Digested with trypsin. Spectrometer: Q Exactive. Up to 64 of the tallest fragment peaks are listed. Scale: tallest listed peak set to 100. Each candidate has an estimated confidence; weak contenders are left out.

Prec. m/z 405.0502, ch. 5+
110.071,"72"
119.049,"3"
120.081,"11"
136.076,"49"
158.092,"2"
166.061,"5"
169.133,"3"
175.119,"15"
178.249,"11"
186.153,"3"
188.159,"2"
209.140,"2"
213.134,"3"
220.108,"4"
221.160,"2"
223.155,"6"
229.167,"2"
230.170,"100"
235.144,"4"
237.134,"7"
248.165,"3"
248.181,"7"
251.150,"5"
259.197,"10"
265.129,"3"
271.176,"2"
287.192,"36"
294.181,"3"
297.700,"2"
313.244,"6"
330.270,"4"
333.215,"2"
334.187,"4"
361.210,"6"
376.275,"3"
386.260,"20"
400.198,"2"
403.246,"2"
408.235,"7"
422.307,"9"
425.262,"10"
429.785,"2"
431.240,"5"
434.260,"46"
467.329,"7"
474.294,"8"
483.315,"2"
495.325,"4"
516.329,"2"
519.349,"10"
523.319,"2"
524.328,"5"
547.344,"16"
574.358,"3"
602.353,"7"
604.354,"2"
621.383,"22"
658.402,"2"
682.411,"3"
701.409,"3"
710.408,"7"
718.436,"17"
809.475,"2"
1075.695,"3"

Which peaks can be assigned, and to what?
{"y1 +R": 175.119, "y3 +HI": 425.262, "y3(2+)": 213.134, "y4 +V": 524.328, "y5 +P": 621.383, "y6 +P": 718.436, "y7 +K(tmt)": 1075.695, "b1 +(tmt)-G": 287.192, "b2 +F": 434.260, "b3 +I": 547.344, "b4 +Y": 710.408, "b5 +V": 809.475, "y1-NH3": 158.092, "y2-NH3": 271.176, "y3-NH3": 408.235, "y5-NH3": 604.354, "y6-NH3": 701.409, "a1": 259.197, "a3": 519.349, "a4": 682.411, "VH-CO internal": 209.140, "HI-CO internal": 223.155, "VH internal": 237.134, "HI internal": 251.150, "PPV internal": 294.181, "PVH internal": 334.187, "YVH internal": 400.198, "PPVH internal": 431.240, "HK(tmt)-CO internal": 467.329, "HK(tmt) internal": 495.325, "H immonium": 110.071, "F immonium": 120.081, "Y immonium": 136.076, "intact tag": 230.170}

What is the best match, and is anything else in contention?
(tmt)-GFIYVHK(tmt)PPVHIR, 99%

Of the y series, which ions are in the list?
y1, y3, y4, y5, y6 and y7.

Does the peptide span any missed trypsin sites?
None present.

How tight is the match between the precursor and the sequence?
The m/z should be 405.0501 in theory, so the error is +0.3 ppm.

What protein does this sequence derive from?
FACT complex subunit SSRP1 (SSRP1, Q08945), residues 358 to 370.